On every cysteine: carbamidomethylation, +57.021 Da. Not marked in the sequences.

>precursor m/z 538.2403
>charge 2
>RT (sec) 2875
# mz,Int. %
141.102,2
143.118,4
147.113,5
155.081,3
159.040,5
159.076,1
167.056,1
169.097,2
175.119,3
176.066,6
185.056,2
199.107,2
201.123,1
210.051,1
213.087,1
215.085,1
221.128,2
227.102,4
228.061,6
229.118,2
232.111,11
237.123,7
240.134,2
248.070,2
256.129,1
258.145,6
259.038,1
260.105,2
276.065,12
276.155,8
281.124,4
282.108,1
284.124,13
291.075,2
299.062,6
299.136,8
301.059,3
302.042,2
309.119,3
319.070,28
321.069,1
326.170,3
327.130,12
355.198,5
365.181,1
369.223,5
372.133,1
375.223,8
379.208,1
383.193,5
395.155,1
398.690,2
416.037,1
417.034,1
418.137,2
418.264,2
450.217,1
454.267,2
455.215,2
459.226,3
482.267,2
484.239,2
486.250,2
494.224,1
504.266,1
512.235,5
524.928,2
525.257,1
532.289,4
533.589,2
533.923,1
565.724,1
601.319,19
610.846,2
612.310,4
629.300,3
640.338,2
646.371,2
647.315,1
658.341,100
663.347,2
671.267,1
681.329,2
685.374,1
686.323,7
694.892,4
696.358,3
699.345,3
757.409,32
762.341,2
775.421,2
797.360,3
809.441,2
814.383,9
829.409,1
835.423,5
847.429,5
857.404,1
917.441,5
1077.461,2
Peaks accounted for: y_1 (147.113), y_2 (276.155), y_3 (375.223), y_4 (504.266), y_5 (601.319), y_6 (658.341), y_7 (757.409), y_7²⁺ (379.208), y_8 (917.441), y_8²⁺ (459.226), b_1 (159.040), b_2 (319.070), b_3 (418.137), y_2-H2O (258.145), y_4-H2O (486.250), y_8-H2O²⁺ (450.217), b_2-H2O (301.059), a_2 (291.075), GP internal (155.081), PE-CO internal (199.107), EV-CO internal (201.123), PE internal (227.102), EV internal (229.118), CV-CO internal (232.111), CV internal (260.105), GPE internal (284.124), PEV internal (326.170), VGPE internal (383.193), PEVE internal (455.215)
Candidate peptides: {"[Carbamyl]-DCVGPEVEK": "99%"}
Modified residues: carbamylation on the N-terminus | Calculated mass: 1074.4652 Da | Bonds covered: 8 of 8 | Organism: Homo sapiens | Observed mass: 1074.466 Da

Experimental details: Organism(s): Homo sapiens. Recorded for this sample: strain: NB4; material: cells; medium: RPMI-1640; method: label-free nanoLC-MS/MS, Q Exactive, Top10 HCD. Cleaved with trypsin. Fragmentation | HCD.